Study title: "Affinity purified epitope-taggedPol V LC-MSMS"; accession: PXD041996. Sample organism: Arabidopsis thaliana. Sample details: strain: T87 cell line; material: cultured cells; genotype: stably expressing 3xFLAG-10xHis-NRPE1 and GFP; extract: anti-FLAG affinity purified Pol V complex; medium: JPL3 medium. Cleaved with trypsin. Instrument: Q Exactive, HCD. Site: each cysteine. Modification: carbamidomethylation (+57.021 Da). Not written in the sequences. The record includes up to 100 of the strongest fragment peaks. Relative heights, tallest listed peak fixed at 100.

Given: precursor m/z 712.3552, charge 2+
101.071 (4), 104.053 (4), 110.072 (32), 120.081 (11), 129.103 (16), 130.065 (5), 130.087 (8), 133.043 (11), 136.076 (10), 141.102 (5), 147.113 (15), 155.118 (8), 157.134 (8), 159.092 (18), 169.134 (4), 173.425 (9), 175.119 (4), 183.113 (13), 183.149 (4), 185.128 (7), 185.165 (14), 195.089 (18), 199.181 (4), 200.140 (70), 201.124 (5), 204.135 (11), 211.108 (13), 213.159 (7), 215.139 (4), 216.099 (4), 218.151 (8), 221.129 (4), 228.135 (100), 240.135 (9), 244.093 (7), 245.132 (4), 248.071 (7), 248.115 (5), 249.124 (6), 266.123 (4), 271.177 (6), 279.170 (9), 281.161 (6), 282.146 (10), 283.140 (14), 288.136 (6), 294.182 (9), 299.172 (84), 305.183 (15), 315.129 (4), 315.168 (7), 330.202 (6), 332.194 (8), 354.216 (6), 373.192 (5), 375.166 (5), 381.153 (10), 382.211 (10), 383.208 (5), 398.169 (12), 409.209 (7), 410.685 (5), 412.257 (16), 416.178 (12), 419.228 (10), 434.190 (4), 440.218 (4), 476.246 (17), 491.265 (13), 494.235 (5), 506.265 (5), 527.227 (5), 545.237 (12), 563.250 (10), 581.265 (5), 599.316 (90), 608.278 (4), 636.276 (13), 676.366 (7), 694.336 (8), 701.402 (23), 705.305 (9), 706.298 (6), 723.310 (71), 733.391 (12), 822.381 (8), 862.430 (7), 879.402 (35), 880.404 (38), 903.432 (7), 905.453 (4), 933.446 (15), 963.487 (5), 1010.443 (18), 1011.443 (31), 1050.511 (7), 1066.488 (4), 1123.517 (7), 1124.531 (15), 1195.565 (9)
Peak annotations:
y1+	147.113
y2+	218.151
y3+	305.183
y4+	491.265
y6+	701.402
b2+	195.089
b3+	266.123
b4+	381.153
b5+	494.235
b6+	608.278
b7+	723.310
b8++	410.685
b9+	933.446
y1-H2O+	129.103
y1-NH3+	130.087
y2-H2O+	200.140
y2-NH3+	201.124
b3-H2O+	248.115
b7-H2O+	705.305
a9+	905.453
int(GAD)	244.093
int(LNDP)	440.218
imm(H)	110.072
imm(W)	159.092
Rank 1: HGADLNDPLWSAK, probability 50% / HGADINDPLWSAK, probability 50%
These differ only by I and L, which have the same mass.
Probably mixed in: NLALMGVSCGSQGK, 2+, precursor 711.35. Ions: y2+ 204.135, b2+ 228.135, b3+ 299.172, y3+ 332.194, b4+ 412.257, y4+ 419.228, y5+ 476.246, y6+ 636.276, y8+ 822.381, y9+ 879.402, y10+ 1010.443